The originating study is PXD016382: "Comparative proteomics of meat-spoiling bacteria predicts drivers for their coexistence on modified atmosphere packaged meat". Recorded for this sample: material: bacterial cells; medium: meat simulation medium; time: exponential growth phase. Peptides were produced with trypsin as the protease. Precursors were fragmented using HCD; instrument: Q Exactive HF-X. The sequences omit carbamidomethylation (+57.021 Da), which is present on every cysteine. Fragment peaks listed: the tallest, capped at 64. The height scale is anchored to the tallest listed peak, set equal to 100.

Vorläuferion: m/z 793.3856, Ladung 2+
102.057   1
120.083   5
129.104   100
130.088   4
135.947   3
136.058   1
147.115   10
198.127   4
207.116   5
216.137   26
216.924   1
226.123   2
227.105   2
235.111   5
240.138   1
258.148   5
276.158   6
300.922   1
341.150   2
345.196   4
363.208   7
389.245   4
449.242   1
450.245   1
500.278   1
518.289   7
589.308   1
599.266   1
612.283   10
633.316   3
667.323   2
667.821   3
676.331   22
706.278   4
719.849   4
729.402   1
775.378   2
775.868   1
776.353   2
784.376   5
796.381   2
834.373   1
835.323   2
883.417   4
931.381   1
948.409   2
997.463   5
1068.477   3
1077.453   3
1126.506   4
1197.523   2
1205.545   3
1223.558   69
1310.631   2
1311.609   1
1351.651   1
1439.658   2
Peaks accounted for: 129.10 y1-H2O | 1223.56 y10 | 216.14 internal SK | 676.33 y11 2+ | 612.28 y10 2+ | 147.12 y1 | 363.21 b3 | 518.29 y4 | 276.16 y2 | 997.46 y8 | 784.38 p-H2O 2+ | 258.15 y2-H2O | 120.08 immonium F | 207.12 a2 | 235.11 b2 | 719.85 y12 2+ | 345.20 b3-H2O | 198.13 internal SK-H2O | 706.28 internal PENSYD | 130.09 y1-NH3 | 1126.51 y9 | 389.25 y3 | 883.42 y7 | 633.32 y5 | 667.82 y11-NH3 2+ | 1205.55 y10-H2O | 1068.48 b9 | 1197.52 b10 | 667.32 y11-H2O 2+ | 796.38 y6 | 341.15 internal PEN | 1439.66 b12 | 227.11 internal PE | 500.28 y4-H2O | 589.31 b5 | 102.06 immonium E | 1351.65 y11 | 599.27 b10 2+
Best hit: FSKPENSYDELEK
Assignment confidence: secure
Modifications: none; Formula: C70H104N16O26; Precursor error: +16.3 ppm; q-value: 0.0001; Protein: Serine--tRNA ligase (serS, A0AAW9K892); Protein positions: 289-301; Protein's organism: Carnobacterium maltaromaticum; Residues whose order the peaks leave open: none